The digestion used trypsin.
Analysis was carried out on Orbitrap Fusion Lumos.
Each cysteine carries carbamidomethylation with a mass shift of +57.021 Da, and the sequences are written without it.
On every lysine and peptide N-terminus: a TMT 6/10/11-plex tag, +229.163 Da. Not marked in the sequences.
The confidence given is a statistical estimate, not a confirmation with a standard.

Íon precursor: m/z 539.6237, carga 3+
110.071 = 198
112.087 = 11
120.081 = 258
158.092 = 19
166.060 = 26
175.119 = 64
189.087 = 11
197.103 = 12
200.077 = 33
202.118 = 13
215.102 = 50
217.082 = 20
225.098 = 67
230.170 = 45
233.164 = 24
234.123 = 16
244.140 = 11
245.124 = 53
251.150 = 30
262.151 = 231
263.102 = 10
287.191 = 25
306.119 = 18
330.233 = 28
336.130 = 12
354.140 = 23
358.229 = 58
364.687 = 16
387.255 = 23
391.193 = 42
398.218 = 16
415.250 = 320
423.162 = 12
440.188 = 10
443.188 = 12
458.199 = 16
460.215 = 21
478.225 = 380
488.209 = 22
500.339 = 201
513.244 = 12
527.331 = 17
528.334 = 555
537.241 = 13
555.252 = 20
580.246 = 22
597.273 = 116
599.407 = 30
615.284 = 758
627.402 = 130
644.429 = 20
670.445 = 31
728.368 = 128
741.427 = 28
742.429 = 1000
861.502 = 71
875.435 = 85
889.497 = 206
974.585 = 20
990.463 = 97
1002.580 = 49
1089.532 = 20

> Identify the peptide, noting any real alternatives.
GAGLVDFIHSESR
Certainty: 99%

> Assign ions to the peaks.
immonium H (110.07), immonium R-NH3 (112.09), immonium F (120.08), y1-NH3 (158.09), y1 (175.12), internal-SE-CO (189.09), internal-HS-CO (197.10), internal-VD (215.10), internal-SE (217.08), internal-HS (225.10), intact tag (230.17), y2-H2O (244.14), y2-NH3 (245.12), internal-IH (251.15), y2 (262.15), internal-DF (263.10), b1 (287.19), a2 (330.23), internal-HSE-H2O (336.13), internal-HSE (354.14), b2 (358.23), y6 2+ (364.69), a3 (387.26), y3 (391.19), internal-FIH (398.22), b3 (415.25), y4-H2O (460.22), y4 (478.23), a4 (500.34), internal-DFIH (513.24), b4 (528.33), y5-H2O (597.27), a5 (599.41), y5 (615.28), b5 (627.40), y6 (728.37), b6 (742.43), a7 (861.50), y7 (875.44), b7 (889.50), a8 (974.59), y8 (990.46), b8 (1002.58), y9 (1089.53)

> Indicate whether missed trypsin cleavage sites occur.
None.

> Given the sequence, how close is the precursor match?
Error in ppm: -1.8 (calculated m/z 539.6246).

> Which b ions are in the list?
b1, b2, b3, b4, b5, b6, b7 and b8.